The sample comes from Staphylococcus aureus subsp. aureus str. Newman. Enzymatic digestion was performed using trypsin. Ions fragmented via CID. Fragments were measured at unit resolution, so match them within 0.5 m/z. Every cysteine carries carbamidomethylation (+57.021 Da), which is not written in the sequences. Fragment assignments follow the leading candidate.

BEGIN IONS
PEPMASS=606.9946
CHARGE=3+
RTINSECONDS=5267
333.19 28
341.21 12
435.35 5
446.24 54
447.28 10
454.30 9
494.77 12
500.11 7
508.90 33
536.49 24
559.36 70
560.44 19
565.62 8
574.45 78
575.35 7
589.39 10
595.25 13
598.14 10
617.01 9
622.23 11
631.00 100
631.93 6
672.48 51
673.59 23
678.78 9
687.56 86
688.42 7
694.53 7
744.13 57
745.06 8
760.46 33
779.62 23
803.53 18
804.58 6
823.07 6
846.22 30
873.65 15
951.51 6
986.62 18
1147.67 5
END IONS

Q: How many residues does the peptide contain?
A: It contains 16 residues.

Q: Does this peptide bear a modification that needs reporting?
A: No modifications to list.

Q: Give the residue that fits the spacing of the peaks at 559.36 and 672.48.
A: A difference of 113.12 is observed; it matches leucine or isoleucine (L/I), residue mass 113.08.

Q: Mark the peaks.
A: 446.24 y4+, 559.36 y5+, 672.48 y6+, 803.53 y7+, 694.53 y12++, 846.22 y15++, 435.35 b8++, 508.90 b9++, 1147.67 b10+, 574.45 b10++, 631.00 b11++, 687.56 b12++, 779.62 b14++, 823.07 b15++, 617.01 y11-H2O++, 333.19 y3+ or b3+, 744.13 y13++ or b13++, 447.28 y4+ 13C, 560.44 y5+ 13C, 673.59 y6+ 13C, 804.58 y7+ 13C

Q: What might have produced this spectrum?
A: KFGVHGENFMILLASR (99%)

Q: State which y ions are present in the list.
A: y4, y5, y6, y7, y12 and y15.

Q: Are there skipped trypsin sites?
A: The enzyme failed to cut after K1, giving a count of 1.